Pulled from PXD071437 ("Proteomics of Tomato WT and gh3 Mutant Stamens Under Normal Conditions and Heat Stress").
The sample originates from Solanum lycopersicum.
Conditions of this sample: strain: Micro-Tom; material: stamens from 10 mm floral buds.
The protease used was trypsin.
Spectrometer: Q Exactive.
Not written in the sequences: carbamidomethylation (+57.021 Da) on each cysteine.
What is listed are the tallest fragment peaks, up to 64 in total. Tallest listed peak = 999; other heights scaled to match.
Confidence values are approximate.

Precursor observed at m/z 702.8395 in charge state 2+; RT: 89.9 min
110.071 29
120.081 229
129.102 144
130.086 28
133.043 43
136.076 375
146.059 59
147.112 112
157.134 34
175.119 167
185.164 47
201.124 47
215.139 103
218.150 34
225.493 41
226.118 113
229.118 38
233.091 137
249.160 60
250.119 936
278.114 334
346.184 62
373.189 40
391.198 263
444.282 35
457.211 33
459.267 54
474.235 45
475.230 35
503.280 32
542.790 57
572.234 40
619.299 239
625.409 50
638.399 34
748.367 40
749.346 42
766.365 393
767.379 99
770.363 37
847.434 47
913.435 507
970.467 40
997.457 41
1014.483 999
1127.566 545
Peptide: NYLTFFCIGNR, 0.99
Chemical formula: C64H93N17O17S | Precursor mass error: -0.8 ppm | Bonds covered: 8 of 10 | Residues whose order the peaks leave open: N1-Y2, G9-N10
Ion assignments: y1 +R = 175.119 | y3 +GN = 346.184 | y4 +I = 459.267 | y5 +C = 619.299 | y6 +F = 766.365 | y7 +F = 913.435 | y8 +T = 1014.483 | y9 +L = 1127.566 | b2 +NY = 278.114 | b3 +L = 391.198 | y6-NH3 = 749.346 | y8-NH3 = 997.457 | b3-H2O = 373.189 | b4-H2O = 474.235 | a2 = 250.119 | int LT = 215.139 | imm. F = 120.081 | imm. C(cam) = 133.043 | imm. Y = 136.076